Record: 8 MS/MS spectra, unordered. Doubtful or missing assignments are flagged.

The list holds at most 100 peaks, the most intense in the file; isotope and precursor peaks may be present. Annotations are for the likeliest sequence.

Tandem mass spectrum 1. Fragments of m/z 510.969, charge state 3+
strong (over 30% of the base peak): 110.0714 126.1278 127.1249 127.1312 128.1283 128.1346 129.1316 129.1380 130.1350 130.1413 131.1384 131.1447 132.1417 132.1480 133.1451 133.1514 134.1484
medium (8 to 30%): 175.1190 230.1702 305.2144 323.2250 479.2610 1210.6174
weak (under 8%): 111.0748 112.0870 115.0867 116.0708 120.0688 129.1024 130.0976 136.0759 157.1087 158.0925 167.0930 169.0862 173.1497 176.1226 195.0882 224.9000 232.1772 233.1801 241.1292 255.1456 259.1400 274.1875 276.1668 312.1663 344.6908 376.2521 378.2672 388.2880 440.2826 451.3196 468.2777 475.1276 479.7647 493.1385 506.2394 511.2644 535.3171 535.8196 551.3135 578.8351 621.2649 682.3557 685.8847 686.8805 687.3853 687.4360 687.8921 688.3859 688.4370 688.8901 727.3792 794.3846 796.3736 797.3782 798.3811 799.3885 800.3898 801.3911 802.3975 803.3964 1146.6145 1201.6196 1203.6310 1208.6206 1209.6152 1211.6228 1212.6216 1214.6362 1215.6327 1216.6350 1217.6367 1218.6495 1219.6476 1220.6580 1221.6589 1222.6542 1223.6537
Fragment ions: [(175.1190, "y1 +R"), (276.1668, "y2 +T"), (794.3846, "y7"), (535.3171, "b4^2+"), (578.8351, "b5^2+ +S"), (157.1087, "y1-H2O"), (158.0925, "y1-NH3"), (259.1400, "y2-NH3"), (112.0870, "immonium R-NH3"), (305.2144, "cleaved tag"), (126.1278, "reporter"), (127.1249, "reporter"), (127.1312, "reporter"), (128.1283, "reporter"), (128.1346, "reporter"), (129.1316, "reporter"), (129.1380, "reporter"), (130.1350, "reporter"), (130.1413, "reporter"), (131.1384, "reporter"), (131.1447, "reporter"), (132.1417, "reporter"), (132.1480, "reporter"), (133.1451, "reporter"), (133.1514, "reporter"), (134.1484, "reporter"), (176.1226, "y1 isotope"), (535.8196, "b4^2+ isotope")]
Peptide call: (+304.21)-K(+304.21)SMNSVTR [90%]
Cleavages seen: 5 of 7

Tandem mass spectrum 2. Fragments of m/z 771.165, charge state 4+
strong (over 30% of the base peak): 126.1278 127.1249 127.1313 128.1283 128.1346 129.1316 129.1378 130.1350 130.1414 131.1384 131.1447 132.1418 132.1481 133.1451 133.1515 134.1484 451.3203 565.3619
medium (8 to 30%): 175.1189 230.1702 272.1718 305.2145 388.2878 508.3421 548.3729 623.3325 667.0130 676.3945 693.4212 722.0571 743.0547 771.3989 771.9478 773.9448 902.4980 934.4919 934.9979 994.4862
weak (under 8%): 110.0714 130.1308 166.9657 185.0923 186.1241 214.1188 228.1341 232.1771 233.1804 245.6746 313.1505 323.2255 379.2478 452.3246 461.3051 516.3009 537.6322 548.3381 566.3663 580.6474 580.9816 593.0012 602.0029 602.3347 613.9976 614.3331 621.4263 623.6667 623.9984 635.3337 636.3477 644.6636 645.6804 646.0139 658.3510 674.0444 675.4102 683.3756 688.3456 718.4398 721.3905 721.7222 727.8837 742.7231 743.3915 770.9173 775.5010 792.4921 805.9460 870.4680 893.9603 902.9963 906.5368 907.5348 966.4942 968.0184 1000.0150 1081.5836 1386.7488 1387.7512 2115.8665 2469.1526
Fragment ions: [(451.3203, "y1 +K(+304.21)"), (565.3619, "y2 +N"), (693.4212, "y3 +Q"), (792.4921, "y4 +V"), (906.5368, "y5 +N"), (966.4942, "b11^2+"), (644.6636, "b11^3+"), (688.3456, "b12^3+ +M"), (548.3381, "y2-NH3"), (675.4102, "y3-H2O"), (676.3945, "y3-NH3"), (893.9603, "b10-NH3^2+"), (305.2145, "cleaved tag"), (126.1278, "reporter"), (127.1249, "reporter"), (127.1313, "reporter"), (128.1283, "reporter"), (128.1346, "reporter"), (129.1316, "reporter"), (129.1378, "reporter"), (130.1308, "reporter"), (130.1350, "reporter"), (130.1414, "reporter"), (131.1384, "reporter"), (131.1447, "reporter"), (132.1418, "reporter"), (132.1481, "reporter"), (133.1451, "reporter"), (133.1515, "reporter"), (134.1484, "reporter"), (452.3246, "y1 isotope"), (566.3663, "y2 isotope"), (907.5348, "y5 isotope")]
Peptide call: (+304.21)-GRM(+15.99)SM(+15.99)K(+304.21)EVDEQMLNVQNK(+304.21) [85%]
Cleavages seen: 7 of 17

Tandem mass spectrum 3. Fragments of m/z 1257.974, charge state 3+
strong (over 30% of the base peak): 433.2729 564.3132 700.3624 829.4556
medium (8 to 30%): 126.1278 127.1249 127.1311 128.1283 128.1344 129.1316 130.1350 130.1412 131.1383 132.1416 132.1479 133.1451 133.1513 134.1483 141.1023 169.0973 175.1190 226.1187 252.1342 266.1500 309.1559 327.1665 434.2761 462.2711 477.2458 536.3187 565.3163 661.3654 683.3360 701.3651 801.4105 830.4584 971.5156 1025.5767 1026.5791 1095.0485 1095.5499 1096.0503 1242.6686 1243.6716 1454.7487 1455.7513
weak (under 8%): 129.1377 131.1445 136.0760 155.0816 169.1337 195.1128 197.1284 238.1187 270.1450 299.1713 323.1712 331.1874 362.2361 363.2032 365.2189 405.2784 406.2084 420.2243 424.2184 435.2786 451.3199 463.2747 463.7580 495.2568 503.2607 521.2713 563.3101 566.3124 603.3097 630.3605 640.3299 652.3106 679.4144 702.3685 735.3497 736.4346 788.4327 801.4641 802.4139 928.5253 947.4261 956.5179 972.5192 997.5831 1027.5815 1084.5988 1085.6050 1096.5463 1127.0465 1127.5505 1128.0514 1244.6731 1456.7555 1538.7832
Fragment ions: [(175.1190, "y1 +R"), (603.3097, "y5"), (700.3624, "y6 +P"), (801.4105, "y7 +T"), (971.5156, "y9 +GL"), (1084.5988, "y10 +L"), (1242.6686, "y12 +GT"), (1454.7487, "y14 +PD"), (1127.0465, "y22^2+"), (362.2361, "b1 +(+304.21)-G"), (433.2729, "b2 +A"), (564.3132, "b3 +M"), (661.3654, "b4 +P"), (829.4556, "b6 +PA"), (1025.5767, "b8 +PV"), (683.3360, "y6-NH3"), (1095.0485, "y22-CH4SO^2+"), (405.2784, "a2"), (536.3187, "a3"), (801.4641, "a6"), (997.5831, "a8"), (141.1023, "internal PA-CO"), (155.0816, "internal PG"), (169.0973, "internal PA"), (169.1337, "internal PV-CO"), (195.1128, "internal PP"), (197.1284, "internal PV"), (226.1187, "internal PAG"), (252.1342, "internal PPG"), (266.1500, "internal PPA"), (270.1450, "internal TPA"), (323.1712, "internal APPG"), (327.1665, "internal PAGT"), (363.2032, "internal PPAP"), (365.2189, "internal PAPV"), (420.2243, "internal PAPPG"), (424.2184, "internal PAGTP"), (462.2711, "internal PPAPV"), (495.2568, "internal PAGTPA"), (521.2713, "internal PPGPAT"), (126.1278, "reporter"), (127.1249, "reporter"), (127.1311, "reporter"), (128.1283, "reporter"), (128.1344, "reporter"), (129.1316, "reporter"), (129.1377, "reporter"), (130.1350, "reporter"), (130.1412, "reporter"), (131.1383, "reporter"), (131.1445, "reporter"), (132.1416, "reporter"), (132.1479, "reporter"), (133.1451, "reporter"), (133.1513, "reporter"), (134.1483, "reporter"), (434.2761, "b2 isotope"), (435.2786, "b2 2nd isotope"), (463.2747, "internal PPAPV isotope"), (565.3163, "b3 isotope"), (701.3651, "y6 isotope"), (702.3685, "y6 2nd isotope"), (802.4139, "y7 isotope"), (830.4584, "b6 isotope"), (972.5192, "y9 isotope"), (1026.5791, "b8 isotope"), (1027.5815, "b8 2nd isotope"), (1085.6050, "y10 isotope"), (1095.5499, "y22-CH4SO^2+ isotope"), (1096.0503, "y22-CH4SO^2+ 2nd isotope"), (1096.5463, "y22-CH4SO^2+ 3rd isotope"), (1127.5505, "y22^2+ isotope"), (1128.0514, "y22^2+ 2nd isotope"), (1243.6716, "y12 isotope"), (1244.6731, "y12 2nd isotope"), (1455.7513, "y14 isotope"), (1456.7555, "y14 2nd isotope")]
Peptide call: (+304.21)-GAMPPAPVPAGTPAPPGPATMM(+15.99)PDGTLGLTPPTTER [50%]; alternatively (+304.21)-GAMPPAPVPAGTPAPPGPATM(+15.99)MPDGTLGLTPPTTER [45%]
Positional isomers that this scan does not fully resolve.

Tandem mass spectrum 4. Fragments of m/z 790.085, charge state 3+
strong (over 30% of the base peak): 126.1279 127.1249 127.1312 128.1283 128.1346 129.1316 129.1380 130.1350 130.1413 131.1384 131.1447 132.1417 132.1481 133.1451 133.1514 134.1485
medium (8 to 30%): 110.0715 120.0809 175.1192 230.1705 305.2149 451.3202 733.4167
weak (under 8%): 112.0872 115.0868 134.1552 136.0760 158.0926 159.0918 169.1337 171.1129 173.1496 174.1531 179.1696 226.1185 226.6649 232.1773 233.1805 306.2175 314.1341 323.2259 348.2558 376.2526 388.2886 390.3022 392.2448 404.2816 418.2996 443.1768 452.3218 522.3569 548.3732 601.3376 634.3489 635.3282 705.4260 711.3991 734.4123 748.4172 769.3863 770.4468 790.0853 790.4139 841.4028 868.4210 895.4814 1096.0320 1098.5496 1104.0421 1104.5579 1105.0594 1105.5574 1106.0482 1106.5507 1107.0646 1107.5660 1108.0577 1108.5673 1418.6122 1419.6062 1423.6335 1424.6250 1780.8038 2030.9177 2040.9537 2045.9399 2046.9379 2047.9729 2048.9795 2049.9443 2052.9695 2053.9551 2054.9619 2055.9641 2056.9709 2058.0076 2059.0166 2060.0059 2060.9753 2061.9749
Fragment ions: [(451.3202, "y1 +K(+304.21)"), (711.3991, "y3 +ME"), (392.2448, "b1 +(+304.21)-S"), (635.3282, "b3 +NE"), (748.4172, "b4 +L"), (895.4814, "b5 +F"), (790.0853, "p^3+"), (112.0872, "immonium R-NH3"), (120.0809, "immonium F"), (305.2149, "cleaved tag"), (126.1279, "reporter"), (127.1249, "reporter"), (127.1312, "reporter"), (128.1283, "reporter"), (128.1346, "reporter"), (129.1316, "reporter"), (129.1380, "reporter"), (130.1350, "reporter"), (130.1413, "reporter"), (131.1384, "reporter"), (131.1447, "reporter"), (132.1417, "reporter"), (132.1481, "reporter"), (133.1451, "reporter"), (133.1514, "reporter"), (134.1485, "reporter"), (134.1552, "reporter"), (306.2175, "cleaved tag isotope"), (452.3218, "y1 isotope"), (790.4139, "p^3+ isotope")]
Peptide call: (+304.21)-SNELFTTFRQEMEK(+304.21) [99%]
Cleavages seen: 6 of 13

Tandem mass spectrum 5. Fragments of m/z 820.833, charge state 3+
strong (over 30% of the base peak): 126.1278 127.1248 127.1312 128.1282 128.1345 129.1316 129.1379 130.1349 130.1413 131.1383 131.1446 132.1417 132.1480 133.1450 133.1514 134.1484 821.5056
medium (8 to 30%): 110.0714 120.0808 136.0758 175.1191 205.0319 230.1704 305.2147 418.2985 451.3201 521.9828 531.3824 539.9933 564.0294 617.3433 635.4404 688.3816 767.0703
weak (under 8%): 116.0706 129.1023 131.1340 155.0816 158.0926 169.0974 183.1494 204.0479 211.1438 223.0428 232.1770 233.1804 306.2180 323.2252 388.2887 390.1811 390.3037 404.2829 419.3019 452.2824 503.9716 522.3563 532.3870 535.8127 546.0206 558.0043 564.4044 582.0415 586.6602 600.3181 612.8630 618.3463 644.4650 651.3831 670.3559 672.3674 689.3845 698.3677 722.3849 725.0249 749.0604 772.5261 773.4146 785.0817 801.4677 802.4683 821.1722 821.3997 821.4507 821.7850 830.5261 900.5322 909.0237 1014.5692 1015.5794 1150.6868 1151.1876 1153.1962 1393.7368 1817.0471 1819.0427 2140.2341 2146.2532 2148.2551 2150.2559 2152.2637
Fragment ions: [(175.1191, "y1 +R"), (617.3433, "y5"), (688.3816, "y6 +A"), (801.4677, "y7 +I"), (900.5322, "y8 +V"), (1014.5692, "y9 +N"), (1817.0471, "y13"), (909.0237, "y13^2+"), (418.2985, "b1 +(+304.21)-L"), (531.3824, "b2 +L"), (644.4650, "b3 +I"), (772.5261, "b4 +Q"), (830.5261, "b9^2+"), (158.0926, "y1-NH3"), (390.1811, "y3-NH3"), (600.3181, "y5-NH3"), (390.3037, "a1"), (305.2147, "cleaved tag"), (126.1278, "reporter"), (127.1248, "reporter"), (127.1312, "reporter"), (128.1282, "reporter"), (128.1345, "reporter"), (129.1316, "reporter"), (129.1379, "reporter"), (130.1349, "reporter"), (130.1413, "reporter"), (131.1340, "reporter"), (131.1383, "reporter"), (131.1446, "reporter"), (132.1417, "reporter"), (132.1480, "reporter"), (133.1450, "reporter"), (133.1514, "reporter"), (134.1484, "reporter"), (306.2180, "cleaved tag isotope"), (419.3019, "b1 isotope"), (532.3870, "b2 isotope"), (618.3463, "y5 isotope"), (689.3845, "y6 isotope"), (802.4683, "y7 isotope"), (1015.5794, "y9 isotope")]
Peptide call: (+304.21)-LLIQQNK(+304.21)NVIAPLMTR [99%]
Cleavages seen: 10 of 15

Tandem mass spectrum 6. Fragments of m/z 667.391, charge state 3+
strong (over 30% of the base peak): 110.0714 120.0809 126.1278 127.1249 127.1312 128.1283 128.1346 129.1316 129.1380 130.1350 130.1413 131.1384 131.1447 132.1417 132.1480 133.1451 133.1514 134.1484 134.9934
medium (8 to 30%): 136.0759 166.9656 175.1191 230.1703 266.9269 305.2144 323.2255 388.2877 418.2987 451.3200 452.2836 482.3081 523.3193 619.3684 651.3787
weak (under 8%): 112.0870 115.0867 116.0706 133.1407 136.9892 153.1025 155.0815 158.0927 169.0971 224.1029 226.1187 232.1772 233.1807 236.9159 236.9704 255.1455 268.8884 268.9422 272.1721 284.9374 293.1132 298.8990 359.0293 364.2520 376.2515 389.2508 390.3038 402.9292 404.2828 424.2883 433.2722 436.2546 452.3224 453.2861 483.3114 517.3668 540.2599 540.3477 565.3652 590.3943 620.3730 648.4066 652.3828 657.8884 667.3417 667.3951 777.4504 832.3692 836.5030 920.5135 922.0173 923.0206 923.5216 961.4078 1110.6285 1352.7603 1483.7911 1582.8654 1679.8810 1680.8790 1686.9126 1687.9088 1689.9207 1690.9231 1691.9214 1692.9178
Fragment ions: [(451.3200, "y1 +K(+304.21)"), (1110.6285, "y7"), (1352.7603, "y9 +EL"), (1483.7911, "y10 +M"), (1582.8654, "y11 +V"), (418.2987, "b1 +(+304.21)-L"), (517.3668, "b2 +V"), (648.4066, "b3 +M"), (777.4504, "b4 +E"), (590.3943, "y2-NH3"), (390.3038, "a1"), (112.0870, "immonium R-NH3"), (305.2144, "cleaved tag"), (126.1278, "reporter"), (127.1249, "reporter"), (127.1312, "reporter"), (128.1283, "reporter"), (128.1346, "reporter"), (129.1316, "reporter"), (129.1380, "reporter"), (130.1350, "reporter"), (130.1413, "reporter"), (131.1384, "reporter"), (131.1447, "reporter"), (132.1417, "reporter"), (132.1480, "reporter"), (133.1407, "reporter"), (133.1451, "reporter"), (133.1514, "reporter"), (134.1484, "reporter"), (452.3224, "y1 isotope")]
Peptide call: (+304.21)-LVMELSGEMVRK(+304.21) [90%]
Cleavages seen: 6 of 11

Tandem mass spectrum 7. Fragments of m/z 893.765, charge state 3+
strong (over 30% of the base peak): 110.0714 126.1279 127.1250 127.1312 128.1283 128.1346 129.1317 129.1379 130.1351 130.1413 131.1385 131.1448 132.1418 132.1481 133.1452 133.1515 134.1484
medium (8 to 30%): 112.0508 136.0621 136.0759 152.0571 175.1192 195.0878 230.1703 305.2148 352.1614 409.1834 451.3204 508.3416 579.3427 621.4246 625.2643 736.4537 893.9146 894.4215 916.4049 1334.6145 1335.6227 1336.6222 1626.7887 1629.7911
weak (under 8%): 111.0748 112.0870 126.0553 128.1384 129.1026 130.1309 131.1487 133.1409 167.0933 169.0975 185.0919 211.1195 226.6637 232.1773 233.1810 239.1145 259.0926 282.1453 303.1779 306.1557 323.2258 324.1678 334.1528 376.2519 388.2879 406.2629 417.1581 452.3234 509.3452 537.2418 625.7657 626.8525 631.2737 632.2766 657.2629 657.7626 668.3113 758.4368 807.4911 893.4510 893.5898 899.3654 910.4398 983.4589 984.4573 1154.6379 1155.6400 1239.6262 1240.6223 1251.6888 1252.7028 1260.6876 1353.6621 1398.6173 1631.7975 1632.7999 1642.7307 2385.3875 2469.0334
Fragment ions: [(451.3204, "y1 +K(+304.21)"), (508.3416, "y2 +G"), (621.4246, "y3 +L"), (736.4537, "y4 +D"), (807.4911, "y5 +A"), (1154.6379, "y8 +PSY"), (1251.6888, "y9 +P"), (352.1614, "b3 +(+42.01)-ATH"), (409.1834, "b4 +G"), (537.2418, "b5 +Q"), (334.1528, "b3-H2O"), (324.1678, "a3"), (282.1453, "internal PPS"), (631.2737, "internal PPSYAD"), (110.0714, "immonium H"), (112.0870, "immonium R-NH3"), (136.0759, "immonium Y"), (305.2148, "cleaved tag"), (126.1279, "reporter"), (127.1250, "reporter"), (127.1312, "reporter"), (128.1283, "reporter"), (128.1346, "reporter"), (128.1384, "reporter"), (129.1317, "reporter"), (129.1379, "reporter"), (130.1309, "reporter"), (130.1351, "reporter"), (130.1413, "reporter"), (131.1385, "reporter"), (131.1448, "reporter"), (131.1487, "reporter"), (132.1418, "reporter"), (132.1481, "reporter"), (133.1409, "reporter"), (133.1452, "reporter"), (133.1515, "reporter"), (134.1484, "reporter"), (111.0748, "immonium H isotope"), (452.3234, "y1 isotope"), (509.3452, "y2 isotope"), (1155.6400, "y8 isotope"), (1252.7028, "y9 isotope")]
Peptide call: (+42.01)-ATHGQTCARPM(+15.99)CIPPSYADLGK(+304.21) [90%]
Cleavages seen: 10 of 21

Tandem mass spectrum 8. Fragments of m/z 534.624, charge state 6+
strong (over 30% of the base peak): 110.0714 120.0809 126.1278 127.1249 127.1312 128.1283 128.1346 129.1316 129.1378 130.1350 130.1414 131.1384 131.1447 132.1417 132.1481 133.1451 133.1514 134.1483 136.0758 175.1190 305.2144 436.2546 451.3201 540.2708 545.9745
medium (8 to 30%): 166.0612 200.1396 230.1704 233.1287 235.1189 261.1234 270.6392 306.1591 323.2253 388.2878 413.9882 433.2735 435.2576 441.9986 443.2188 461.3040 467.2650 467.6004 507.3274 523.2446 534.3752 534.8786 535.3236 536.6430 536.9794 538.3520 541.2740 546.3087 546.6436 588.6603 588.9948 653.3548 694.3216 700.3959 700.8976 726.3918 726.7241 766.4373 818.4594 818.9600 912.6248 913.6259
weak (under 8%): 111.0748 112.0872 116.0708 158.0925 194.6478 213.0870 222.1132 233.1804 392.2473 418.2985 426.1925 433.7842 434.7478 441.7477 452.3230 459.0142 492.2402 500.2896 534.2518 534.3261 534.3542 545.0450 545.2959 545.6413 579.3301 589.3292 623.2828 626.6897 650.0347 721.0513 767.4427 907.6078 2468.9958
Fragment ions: [(175.1190, "y1 +R"), (306.1591, "y2 +M"), (443.2188, "y3 +H"), (222.1132, "y3^2+"), (540.2708, "y4 +P"), (270.6392, "y4^2+"), (653.3548, "y5 +L"), (766.4373, "y6 +L"), (433.7842, "b2^2+ +(+304.21)-K(+304.21)E"), (700.3959, "b6^2+"), (467.2650, "b6^3+"), (500.2896, "b7^3+ +V"), (818.4594, "b8^2+ +H"), (545.9745, "b8^3+"), (588.6603, "b9^3+ +Q"), (650.0347, "b11^3+ +LA"), (726.3918, "b13^3+ +ND"), (158.0925, "y1-NH3"), (426.1925, "y3-NH3"), (523.2446, "y4-NH3"), (213.0870, "internal DP"), (233.1287, "internal PY-CO"), (235.1189, "internal PH"), (261.1234, "internal PY"), (110.0714, "immonium H"), (112.0872, "immonium R-NH3"), (120.0809, "immonium F"), (136.0758, "immonium Y"), (305.2144, "cleaved tag"), (126.1278, "reporter"), (127.1249, "reporter"), (127.1312, "reporter"), (128.1283, "reporter"), (128.1346, "reporter"), (129.1316, "reporter"), (129.1378, "reporter"), (130.1350, "reporter"), (130.1414, "reporter"), (131.1384, "reporter"), (131.1447, "reporter"), (132.1417, "reporter"), (132.1481, "reporter"), (133.1451, "reporter"), (133.1514, "reporter"), (134.1483, "reporter"), (111.0748, "immonium H isotope"), (467.6004, "b6^3+ isotope"), (541.2740, "y4 isotope"), (546.3087, "b8^3+ isotope"), (546.6436, "b8^3+ 2nd isotope"), (588.9948, "b9^3+ isotope"), (589.3292, "b9^3+ 2nd isotope"), (700.8976, "b6^2+ isotope"), (726.7241, "b13^3+ isotope"), (767.4427, "y6 isotope"), (818.9600, "b8^2+ isotope")]
Peptide call: (+304.21)-K(+304.21)EDRFDVHQLANDPYLLPHMR [95%]
Cleavages seen: 13 of 20

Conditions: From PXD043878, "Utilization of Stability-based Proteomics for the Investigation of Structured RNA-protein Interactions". The material is from Homo sapiens. Conditions of this sample: strain: LNCaP; material: nuclear lysate. Digestion was done with trypsin. Setup: Orbitrap Exploris 480, HCD.